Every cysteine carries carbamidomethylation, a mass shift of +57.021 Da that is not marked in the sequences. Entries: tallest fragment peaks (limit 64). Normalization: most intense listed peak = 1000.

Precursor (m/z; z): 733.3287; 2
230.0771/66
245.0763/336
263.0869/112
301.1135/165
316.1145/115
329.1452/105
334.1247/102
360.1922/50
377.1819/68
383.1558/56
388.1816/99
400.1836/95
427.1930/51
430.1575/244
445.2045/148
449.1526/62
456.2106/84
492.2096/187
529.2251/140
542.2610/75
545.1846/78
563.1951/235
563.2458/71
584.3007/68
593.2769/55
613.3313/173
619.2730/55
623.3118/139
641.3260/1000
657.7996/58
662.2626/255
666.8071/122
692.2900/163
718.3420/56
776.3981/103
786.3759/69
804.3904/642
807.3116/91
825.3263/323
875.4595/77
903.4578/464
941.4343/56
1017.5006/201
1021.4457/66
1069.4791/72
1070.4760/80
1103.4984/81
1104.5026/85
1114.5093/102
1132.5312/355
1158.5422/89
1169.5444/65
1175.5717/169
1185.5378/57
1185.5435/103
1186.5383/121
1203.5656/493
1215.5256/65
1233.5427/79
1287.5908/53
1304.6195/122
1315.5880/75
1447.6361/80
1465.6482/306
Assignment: GKDSGPVYVNDAED
Assignment confidence: 99%
Alternatives: none close
Modifications: none
Elemental formula: C61H92N16O26
Calculated monoisotopic mass: 1464.6369 Da
Mass error: +4.1 ppm
Intensity explained: 83%
Bonds covered: 10 of 13
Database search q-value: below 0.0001
Protein: Large ribosomal subunit protein bL17 (rplQ, B8H4G0)
Protein positions: 124-137
Species: Caulobacter vibrioides
Order not fixed by the main ion series: G1-S4
Peaks accounted for: y2 (263.09), y3 (334.12), y4 (449.15), y5 (563.20), y6 (662.26), y7 (825.33), y9 (1021.45), b4 (388.18), b5 (445.20), b6 (542.26), b7 (641.33), b8 (804.39), b9 (903.46), b10 (1017.50), b11 (1132.53), b12 (1203.57), b13++ (666.81), y2-H2O (245.08), y3-H2O (316.11), y5-H2O (545.18), y7-H2O (807.31), b5-H2O (427.19), b7-H2O (623.31), b8-H2O (786.38), b11-H2O (1114.51), b12-H2O (1185.54), b12-NH3 (1186.54), b12-H2O++ (593.28), b13-NH3 (1315.59), b13-H2O++ (657.80), a7 (613.33), a8 (776.40), a9 (875.46), a12 (1175.57), precursor (1465.65), ND internal (230.08), NDA internal (301.11), VND internal (329.15), PVY internal (360.19), YVN internal (377.18), VNDA internal (400.18), NDAE internal (430.16), YVND internal (492.21)

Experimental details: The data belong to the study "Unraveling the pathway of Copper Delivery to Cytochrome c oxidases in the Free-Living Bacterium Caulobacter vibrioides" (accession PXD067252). Species of origin: Caulobacter vibrioides NA1000. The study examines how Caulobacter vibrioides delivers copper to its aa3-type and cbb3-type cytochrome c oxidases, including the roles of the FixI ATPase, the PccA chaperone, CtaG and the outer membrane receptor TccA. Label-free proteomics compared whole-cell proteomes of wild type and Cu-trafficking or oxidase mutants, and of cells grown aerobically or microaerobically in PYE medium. Recorded for this sample: strain: NA1000; material: whole cells. Proteins were subjected to digestion with trypsin. Data were collected on timsTOF Pro.